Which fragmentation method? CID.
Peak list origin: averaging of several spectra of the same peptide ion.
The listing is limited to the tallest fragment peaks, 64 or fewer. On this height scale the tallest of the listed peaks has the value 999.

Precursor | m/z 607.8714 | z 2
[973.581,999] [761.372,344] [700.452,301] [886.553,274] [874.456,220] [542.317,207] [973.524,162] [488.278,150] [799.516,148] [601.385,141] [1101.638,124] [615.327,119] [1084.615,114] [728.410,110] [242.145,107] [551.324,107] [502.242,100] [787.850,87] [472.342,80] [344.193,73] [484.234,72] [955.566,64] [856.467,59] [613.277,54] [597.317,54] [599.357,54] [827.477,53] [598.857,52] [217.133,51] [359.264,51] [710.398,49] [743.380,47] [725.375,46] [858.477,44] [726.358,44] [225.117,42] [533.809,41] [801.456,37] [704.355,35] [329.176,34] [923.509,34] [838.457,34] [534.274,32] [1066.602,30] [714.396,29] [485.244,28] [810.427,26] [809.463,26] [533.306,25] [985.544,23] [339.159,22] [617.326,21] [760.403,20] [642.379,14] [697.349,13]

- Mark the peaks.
  y3 +LVK = 359.264; y4 +I = 472.342; y5 +E = 601.385; y6 +V = 700.452; y7 +V = 799.516; y8 +S = 886.553; y9 +S = 973.581; y10 +Q = 1101.638; y10^2+ = 551.324; b2 +IQ = 242.145; b3 +S = 329.176; b7 = 743.380; b8 +I = 856.467; y9-18 = 955.566; y10-17 = 1084.615; y10-18^2+ = 542.317; b2-17 = 225.117; b6-17 = 597.317; b7-18 = 725.375; b7-17 = 726.358; b8-18 = 838.457; precursor-18^2+ = 598.857; precursor-17^2+ = 599.357

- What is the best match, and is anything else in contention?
  IQSSVVEILVK
Estimated confidence: 0.99